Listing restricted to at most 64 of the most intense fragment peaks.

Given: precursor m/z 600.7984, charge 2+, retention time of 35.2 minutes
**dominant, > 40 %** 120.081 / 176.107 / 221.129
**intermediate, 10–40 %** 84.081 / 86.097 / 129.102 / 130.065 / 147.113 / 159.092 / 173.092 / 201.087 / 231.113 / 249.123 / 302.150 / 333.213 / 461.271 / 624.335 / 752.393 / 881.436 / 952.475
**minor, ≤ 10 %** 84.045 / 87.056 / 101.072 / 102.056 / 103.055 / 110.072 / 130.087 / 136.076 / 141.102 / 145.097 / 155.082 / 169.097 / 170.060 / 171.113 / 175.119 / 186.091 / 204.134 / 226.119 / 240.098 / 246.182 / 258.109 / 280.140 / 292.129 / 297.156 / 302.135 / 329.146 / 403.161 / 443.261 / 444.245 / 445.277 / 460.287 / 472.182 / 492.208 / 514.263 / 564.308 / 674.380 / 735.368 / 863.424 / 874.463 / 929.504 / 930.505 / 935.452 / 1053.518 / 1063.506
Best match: FTAEQYQSVK
Reliability: firm
Modifications: none | Formula: C54H81N13O18 | Monoisotopic mass: 1199.5823 Da | Precursor error: -0.0 ppm | Intensity explained: 71% | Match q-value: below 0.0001 | Protein: Putative protein-lysine deacylase ABHD14B (abhd14b, A0A8C4DBP6) | Location: 143-152 | Organism: Dicentrarchus labrax | Precursor neutral mass: 1199.582 Da | Order taken from the database: none
Annotated peaks: {"84.045": "Imm-E-H2O", "84.081": "Imm-K-NH3", "101.072": "Imm-Q", "102.056": "Imm-E", "120.081": "Imm-F", "129.102": "y1-H2O", "130.087": "y1-NH3", "136.076": "Imm-Y", "145.097": "internal-TA-CO", "147.113": "y1", "155.082": "internal-TA-H2O", "173.092": "internal-TA", "201.087": "internal-AE", "221.129": "a2", "231.113": "b2-H2O", "240.098": "internal-EQ-H2O", "246.182": "y2", "249.123": "b2", "258.109": "internal-EQ", "292.129": "internal-QY", "302.135": "internal-TAE", "302.150": "b3-H2O", "329.146": "internal-AEQ", "333.213": "y3", "443.261": "y4-H2O", "444.245": "y4-NH3", "461.271": "y4", "492.208": "internal-AEQY", "624.335": "y5", "735.368": "y6-NH3", "752.393": "y6", "863.424": "y7-H2O", "881.436": "y7", "935.452": "y8-NH3", "952.475": "y8", "1053.518": "y9"}

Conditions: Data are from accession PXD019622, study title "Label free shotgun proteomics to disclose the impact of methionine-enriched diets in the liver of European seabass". Source species: Dicentrarchus labrax. Recorded for this sample: material: liver; time: 85 days of feeding. Digestion: trypsin. Mass spectrometer used: Q Exactive.